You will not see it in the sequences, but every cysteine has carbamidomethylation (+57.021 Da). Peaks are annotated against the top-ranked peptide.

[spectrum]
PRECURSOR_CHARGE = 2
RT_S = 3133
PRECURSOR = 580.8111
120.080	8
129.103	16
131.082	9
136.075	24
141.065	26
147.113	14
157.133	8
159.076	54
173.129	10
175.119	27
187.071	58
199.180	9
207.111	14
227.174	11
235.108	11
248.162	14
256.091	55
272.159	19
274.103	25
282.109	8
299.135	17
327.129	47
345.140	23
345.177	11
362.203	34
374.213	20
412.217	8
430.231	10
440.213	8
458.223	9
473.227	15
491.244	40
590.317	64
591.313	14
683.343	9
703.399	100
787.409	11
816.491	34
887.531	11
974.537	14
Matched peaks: y1-H2O = 129.103 | y1 = 147.113 | a2 = 159.076 | b2 = 187.071 | int. IL-CO = 199.180 | int. IL = 227.174 | y2 = 248.162 | b3-H2O = 256.091 | int. SAI = 272.159 | b3 = 274.103 | b4-H2O = 327.129 | b4 = 345.140 | y3-NH3 = 345.177 | y3 = 362.203 | a5 = 430.231 | b5-H2O = 440.213 | b5 = 458.223 | y4-H2O = 473.227 | y4 = 491.244 | y5 = 590.317 | y6 = 703.399 | y7 = 816.491 | y8 = 887.531 | y9 = 974.537
Best match: GESAILVENTK
Conf.: confident
Formula: C49H85N13O19
Mass error: -0.7 ppm
Explained intensity: 76%
Source protein: Reticulon-4 (Rtn4, Q9JK11)
Species: Rattus norvegicus
Neutral mass: 1159.608 Da

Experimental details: In terms of species, the sample is from Rattus norvegicus. Conditions of this sample: material: neonatal cardiomyocyte and sympathetic neuron co-culture cells; treatment: co-culture with sympathetic stellate neurons. Protein cleavage by trypsin. Instrument: Q Exactive.